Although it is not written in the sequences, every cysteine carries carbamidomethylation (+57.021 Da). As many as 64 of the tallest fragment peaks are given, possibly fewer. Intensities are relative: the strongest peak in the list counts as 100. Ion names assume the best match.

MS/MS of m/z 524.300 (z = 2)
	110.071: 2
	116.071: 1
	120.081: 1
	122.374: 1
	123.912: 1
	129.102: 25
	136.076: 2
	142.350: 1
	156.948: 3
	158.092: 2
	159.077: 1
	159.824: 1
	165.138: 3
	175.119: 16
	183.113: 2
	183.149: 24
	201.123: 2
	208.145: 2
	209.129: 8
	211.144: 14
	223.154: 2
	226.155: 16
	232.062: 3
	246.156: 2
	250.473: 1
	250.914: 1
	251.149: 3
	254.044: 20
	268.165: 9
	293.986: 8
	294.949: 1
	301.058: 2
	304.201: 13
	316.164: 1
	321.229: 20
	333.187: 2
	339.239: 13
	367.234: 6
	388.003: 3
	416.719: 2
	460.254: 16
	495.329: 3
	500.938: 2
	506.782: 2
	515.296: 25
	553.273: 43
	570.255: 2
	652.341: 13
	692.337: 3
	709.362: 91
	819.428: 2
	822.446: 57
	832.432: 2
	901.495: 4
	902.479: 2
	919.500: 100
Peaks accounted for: y9 919.500, y7 709.362, y8 822.446, y5 553.273, precursor-H2O++ 515.296, int. PL-CO 183.149, b3-H2O 321.229, y1 175.119, y9++ 460.254, b2 226.155, int. PL 211.144, b3 339.239, y6 652.341, b6-NH3++ 268.165, b2-NH3 209.129, int. PLGV 367.234, y9-H2O 901.495, b5 495.329, y7-NH3 692.337, y9-NH3 902.479, y1-NH3 158.092, b2-H2O 208.145, y3 333.187, y2 246.156, Y immonium 136.076, y3-NH3 316.164, int. SA 159.077
Peptide call: KPLGVGYSAR
Confidence: very high, 99%
Intensity explained: 81%
Source protein: Exonuclease 3'-5' domain-containing protein 2 (EXD2, Q9NVH0)
Location: 341-350
Measured neutral mass: 1046.585 Da

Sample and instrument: The sample comes from Homo sapiens. Protein digestion was performed with trypsin. Fragmentation by HCD.